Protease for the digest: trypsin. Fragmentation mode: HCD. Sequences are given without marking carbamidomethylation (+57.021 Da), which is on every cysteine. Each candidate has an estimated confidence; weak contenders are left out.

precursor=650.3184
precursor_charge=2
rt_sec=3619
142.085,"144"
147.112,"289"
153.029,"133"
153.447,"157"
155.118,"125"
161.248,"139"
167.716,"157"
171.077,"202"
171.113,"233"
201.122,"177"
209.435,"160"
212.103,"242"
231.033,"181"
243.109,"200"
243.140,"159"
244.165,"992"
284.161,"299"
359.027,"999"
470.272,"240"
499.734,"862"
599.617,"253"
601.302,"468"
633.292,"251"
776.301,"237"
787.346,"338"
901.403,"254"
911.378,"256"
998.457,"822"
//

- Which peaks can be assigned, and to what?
  - y1, 147.11
- y2, 244.17
- y5, 601.30
- y8, 901.40
- y9, 998.46
- y9++, 499.73
- b2, 201.12
- b3-H2O, 284.16
- internal PN, 212.10

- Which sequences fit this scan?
  ISTPNGEPMEPK
Match probability: 99%

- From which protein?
  Fibronectin type-III domain-containing protein (B9G79_13080, A0A1Z3NAC4, Bdellovibrio bacteriovorus), residues 462 to 473.

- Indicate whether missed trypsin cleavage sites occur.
  No missed sites.

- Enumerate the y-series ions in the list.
  y1, y2, y5, y8 and y9.

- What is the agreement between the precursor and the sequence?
  The error is +3.5 ppm relative to the theoretical m/z of 650.3161.